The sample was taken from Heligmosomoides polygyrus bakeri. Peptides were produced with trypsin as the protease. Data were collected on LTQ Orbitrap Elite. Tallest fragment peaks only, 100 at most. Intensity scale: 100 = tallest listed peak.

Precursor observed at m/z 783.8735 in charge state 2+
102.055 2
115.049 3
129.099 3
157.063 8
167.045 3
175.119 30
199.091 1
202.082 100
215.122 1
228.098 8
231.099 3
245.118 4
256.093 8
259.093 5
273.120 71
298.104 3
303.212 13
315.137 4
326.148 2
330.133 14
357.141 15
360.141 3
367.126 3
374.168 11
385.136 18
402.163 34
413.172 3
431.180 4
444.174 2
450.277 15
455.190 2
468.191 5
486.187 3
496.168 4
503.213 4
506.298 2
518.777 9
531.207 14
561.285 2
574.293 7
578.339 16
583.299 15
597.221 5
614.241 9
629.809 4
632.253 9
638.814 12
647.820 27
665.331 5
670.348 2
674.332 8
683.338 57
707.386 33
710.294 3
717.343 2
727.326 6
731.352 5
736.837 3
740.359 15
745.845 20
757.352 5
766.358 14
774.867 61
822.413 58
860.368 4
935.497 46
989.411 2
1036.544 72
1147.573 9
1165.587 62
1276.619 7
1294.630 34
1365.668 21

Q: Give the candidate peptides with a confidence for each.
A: SNAEETLDEQFKR
Match probability: 0.99
Lower-ranked matches: n/a

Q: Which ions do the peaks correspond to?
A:
175.119  y1
303.212  y2
578.339  y4
707.386  y5
822.413  y6
935.497  y7
1036.544  y8
518.777  y8²⁺
1165.587  y9
583.299  y9²⁺
1294.630  y10
647.820  y10²⁺
1365.668  y11
683.338  y11²⁺
740.359  y12²⁺
202.082  b2
273.120  b3
402.163  b4
531.207  b5
632.253  b6
860.368  b8
989.411  b9
1147.573  y9-H2O
574.293  y9-H2O²⁺
1276.619  y10-H2O
638.814  y10-H2O²⁺
674.332  y11-H2O²⁺
731.352  y12-H2O²⁺
256.093  b3-NH3
385.136  b4-NH3
614.241  b6-H2O
727.326  b7-H2O
374.168  a4
503.213  a5
774.867  precursor-H2O²⁺
231.099  int(ET)
259.093  int(EE)
330.133  int(AEE)
360.141  int(EET)
431.180  int(AEET)
444.174  int(NAEE)
102.055  immonium E

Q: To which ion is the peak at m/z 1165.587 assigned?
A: What appears at m/z 1165.587 is y9, namely the last 9 residues (ETLDEQFKR), charge 1+.